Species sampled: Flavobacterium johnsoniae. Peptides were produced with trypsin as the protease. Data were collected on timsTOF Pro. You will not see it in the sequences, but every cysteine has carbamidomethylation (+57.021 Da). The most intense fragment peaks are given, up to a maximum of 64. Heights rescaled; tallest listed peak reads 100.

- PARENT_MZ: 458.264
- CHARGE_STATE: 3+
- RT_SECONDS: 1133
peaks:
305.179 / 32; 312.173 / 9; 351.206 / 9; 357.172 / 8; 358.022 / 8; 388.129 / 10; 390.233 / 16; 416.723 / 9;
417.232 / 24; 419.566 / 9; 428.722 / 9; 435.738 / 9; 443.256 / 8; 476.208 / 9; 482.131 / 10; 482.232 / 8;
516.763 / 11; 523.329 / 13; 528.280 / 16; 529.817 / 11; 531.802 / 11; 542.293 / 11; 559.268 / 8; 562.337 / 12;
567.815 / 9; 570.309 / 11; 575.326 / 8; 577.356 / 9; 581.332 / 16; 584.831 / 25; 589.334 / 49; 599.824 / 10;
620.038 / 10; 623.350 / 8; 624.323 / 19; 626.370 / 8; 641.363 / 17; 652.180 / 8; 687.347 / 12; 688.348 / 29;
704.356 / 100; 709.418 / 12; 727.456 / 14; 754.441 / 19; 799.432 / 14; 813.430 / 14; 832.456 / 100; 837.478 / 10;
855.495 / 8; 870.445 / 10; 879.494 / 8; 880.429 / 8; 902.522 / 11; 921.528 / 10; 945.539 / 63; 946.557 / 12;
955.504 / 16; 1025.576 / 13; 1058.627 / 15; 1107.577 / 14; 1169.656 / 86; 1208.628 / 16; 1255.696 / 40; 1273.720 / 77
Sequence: VSQILKDQGVTGK
Assignment confidence: 0.99
Formula: C59H105N17O20
Calculated mass: 1371.7722 Da
Backbone bonds with an ion: 8 of 12
From protein: Chaperone protein ClpB (clpB, A0A1J7CHJ3)
Location: 120-132
Protein's organism: Flavobacterium johnsoniae
Observed mass: 1371.770 Da
Order not fixed by the main ion series: S2-Q3, Q8-V10, G12-K13
Peak identities: 305.179 (y3), 443.256 (y5-H2O), 523.329 (b5-H2O), 529.817 (y10 2+), 584.831 (y11-H2O 2+), 589.334 (y6), 704.356 (y7), 832.456 (y8), 945.539 (y9), 1058.627 (y10), 1169.656 (b11), 1255.696 (y12-H2O), 1273.720 (y12)